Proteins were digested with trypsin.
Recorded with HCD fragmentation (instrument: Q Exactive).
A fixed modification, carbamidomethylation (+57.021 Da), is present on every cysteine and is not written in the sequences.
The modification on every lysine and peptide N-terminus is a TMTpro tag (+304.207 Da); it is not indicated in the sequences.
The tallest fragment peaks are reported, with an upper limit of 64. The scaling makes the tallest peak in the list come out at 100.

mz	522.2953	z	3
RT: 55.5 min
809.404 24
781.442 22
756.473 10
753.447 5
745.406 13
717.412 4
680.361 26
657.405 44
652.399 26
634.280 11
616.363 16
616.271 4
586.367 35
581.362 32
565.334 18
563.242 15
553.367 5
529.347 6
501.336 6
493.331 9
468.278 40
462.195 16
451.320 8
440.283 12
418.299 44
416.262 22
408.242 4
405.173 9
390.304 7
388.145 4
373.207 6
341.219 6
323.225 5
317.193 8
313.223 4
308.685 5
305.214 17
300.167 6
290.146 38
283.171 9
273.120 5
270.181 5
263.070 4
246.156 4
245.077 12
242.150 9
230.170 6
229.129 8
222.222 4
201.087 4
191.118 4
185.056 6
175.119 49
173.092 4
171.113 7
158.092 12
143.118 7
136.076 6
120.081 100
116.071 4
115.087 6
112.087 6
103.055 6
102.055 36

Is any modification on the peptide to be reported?
Yes. On the peptide: oxidation on M2.

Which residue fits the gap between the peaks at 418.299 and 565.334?
Gap 147.035: methionine (M) with oxidation, residue mass 147.035.

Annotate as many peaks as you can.
102.06  imm(E)
112.09  imm(R-NH3)
158.09  y1-NH3
175.12  y1
229.13  y2-NH3
242.15  internal-AGI
246.16  y2
270.18  internal-GIV
300.17  y3-NH3
305.21  whole tag
317.19  y3
341.22  internal-VAGI
390.30  a1
416.26  y4
418.30  b1
501.34  b2-CH4SO
529.35  y5
565.33  b2
586.37  y6
616.36  b3-CH4SO
657.41  y7
680.36  b3
745.41  b4-CH4SO
756.47  y8
809.40  b4

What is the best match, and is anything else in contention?
LM[+15.9949]DEVAGIVAAR (0.99)

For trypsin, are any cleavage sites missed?
No missed sites.